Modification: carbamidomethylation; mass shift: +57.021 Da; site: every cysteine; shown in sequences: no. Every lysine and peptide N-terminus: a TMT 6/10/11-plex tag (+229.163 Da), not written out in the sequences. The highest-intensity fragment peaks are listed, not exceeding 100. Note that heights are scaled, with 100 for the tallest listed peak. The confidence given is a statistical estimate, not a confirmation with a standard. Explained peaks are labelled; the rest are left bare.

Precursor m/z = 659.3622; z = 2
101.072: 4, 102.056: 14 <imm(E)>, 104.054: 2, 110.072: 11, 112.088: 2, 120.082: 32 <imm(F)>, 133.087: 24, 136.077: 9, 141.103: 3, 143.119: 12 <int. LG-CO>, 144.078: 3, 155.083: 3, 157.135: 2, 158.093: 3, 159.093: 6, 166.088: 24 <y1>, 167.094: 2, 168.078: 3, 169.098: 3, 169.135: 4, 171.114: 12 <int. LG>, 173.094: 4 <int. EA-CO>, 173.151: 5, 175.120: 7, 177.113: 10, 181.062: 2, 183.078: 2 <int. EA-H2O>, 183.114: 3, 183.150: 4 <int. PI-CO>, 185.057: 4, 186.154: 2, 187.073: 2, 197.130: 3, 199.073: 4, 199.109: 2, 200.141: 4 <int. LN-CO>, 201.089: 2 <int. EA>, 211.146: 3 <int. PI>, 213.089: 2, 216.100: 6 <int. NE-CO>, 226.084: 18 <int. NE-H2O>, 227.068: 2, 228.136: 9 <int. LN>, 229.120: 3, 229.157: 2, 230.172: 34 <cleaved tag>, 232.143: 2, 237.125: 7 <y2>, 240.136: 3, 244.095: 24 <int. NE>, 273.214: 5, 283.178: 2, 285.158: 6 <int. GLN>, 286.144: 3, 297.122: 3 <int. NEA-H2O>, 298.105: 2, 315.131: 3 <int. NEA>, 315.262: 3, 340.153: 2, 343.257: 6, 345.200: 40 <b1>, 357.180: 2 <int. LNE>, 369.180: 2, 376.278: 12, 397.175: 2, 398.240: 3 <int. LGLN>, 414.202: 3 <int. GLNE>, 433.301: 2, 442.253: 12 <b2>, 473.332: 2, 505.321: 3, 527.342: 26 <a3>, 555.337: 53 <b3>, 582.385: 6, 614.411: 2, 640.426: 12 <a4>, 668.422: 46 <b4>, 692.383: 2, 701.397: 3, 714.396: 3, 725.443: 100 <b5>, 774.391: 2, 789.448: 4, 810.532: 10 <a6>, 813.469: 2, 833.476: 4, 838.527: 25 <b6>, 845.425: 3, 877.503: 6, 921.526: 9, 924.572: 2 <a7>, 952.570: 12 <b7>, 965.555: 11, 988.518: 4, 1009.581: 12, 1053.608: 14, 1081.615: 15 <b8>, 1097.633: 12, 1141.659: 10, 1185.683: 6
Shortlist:
1. DPILGLNEAF [90%]
Molecular formula: C58[13C]4H97N12[15N]O18
Calculated mass: 1316.7179 Da
Intensity explained: 66%
Bonds covered: 9 of 9
Protein match: Aminotransferase (tyrB1, Q0KCH9)
Protein's organism: Cupriavidus necator
Stretches of unproven order: none

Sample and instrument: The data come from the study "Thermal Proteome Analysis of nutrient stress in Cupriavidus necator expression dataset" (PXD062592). The sample derives from Cupriavidus necator H16. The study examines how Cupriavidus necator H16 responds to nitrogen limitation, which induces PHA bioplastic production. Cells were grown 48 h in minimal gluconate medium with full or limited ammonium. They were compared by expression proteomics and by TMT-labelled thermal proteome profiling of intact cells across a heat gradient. Experimental condition: strain: H16; material: cells. Digestion: trypsin. The peptides were measured on Q Exactive. Fragment m/z values are singly charged equivalents where a charge could be assigned, and as recorded otherwise.